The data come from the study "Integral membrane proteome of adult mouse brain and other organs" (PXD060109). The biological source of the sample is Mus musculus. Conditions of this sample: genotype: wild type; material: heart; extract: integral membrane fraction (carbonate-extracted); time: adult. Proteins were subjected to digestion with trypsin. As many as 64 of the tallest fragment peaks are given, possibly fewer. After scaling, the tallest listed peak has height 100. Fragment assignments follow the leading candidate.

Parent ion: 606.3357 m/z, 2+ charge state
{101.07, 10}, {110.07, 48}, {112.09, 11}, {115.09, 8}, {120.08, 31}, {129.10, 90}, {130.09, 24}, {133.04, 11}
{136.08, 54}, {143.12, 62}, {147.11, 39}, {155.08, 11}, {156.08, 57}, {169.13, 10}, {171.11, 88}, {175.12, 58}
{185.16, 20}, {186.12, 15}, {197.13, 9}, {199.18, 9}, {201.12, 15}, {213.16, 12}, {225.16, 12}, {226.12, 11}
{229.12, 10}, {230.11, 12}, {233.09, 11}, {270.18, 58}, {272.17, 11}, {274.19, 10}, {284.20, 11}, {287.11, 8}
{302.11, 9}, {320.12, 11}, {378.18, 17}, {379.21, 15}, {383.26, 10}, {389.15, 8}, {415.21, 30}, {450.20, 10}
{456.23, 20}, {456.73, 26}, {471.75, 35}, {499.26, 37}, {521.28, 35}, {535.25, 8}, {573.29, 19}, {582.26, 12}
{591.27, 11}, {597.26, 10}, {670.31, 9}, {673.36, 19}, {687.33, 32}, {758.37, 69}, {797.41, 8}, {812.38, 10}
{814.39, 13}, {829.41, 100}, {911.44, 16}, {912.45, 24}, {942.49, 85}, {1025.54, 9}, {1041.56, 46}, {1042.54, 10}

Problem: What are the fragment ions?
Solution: imm(H) 110.07, imm(R-17) 112.09, imm(F) 120.08, a2 143.12, b2 171.11, y1 175.12, int(VL-28) 185.16, int(VL) 213.16, b3 270.18, int(VLA) 284.20, y3 379.21, b4 383.26, y7^2+ 415.21, y8^2+ 471.75, y9^2+ 521.28, y4 573.29, y5 687.33, y6 758.37, y7-17 812.38, y7 829.41, y8 942.49, y9 1041.56

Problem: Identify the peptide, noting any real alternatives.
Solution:
* AVVLAANH[+57.0215]FGR (90%)

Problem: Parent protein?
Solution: NAD(P) transhydrogenase, mitochondrial (Nnt, Q61941), residues 203 to 213.

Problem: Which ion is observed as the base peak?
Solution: m/z 829.41 corresponds to y7, i.e. the last 7 residues (AANHFGR), charge 1+.

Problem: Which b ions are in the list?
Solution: b2, b3 and b4.

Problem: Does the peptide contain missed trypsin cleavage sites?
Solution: Missed sites: 0.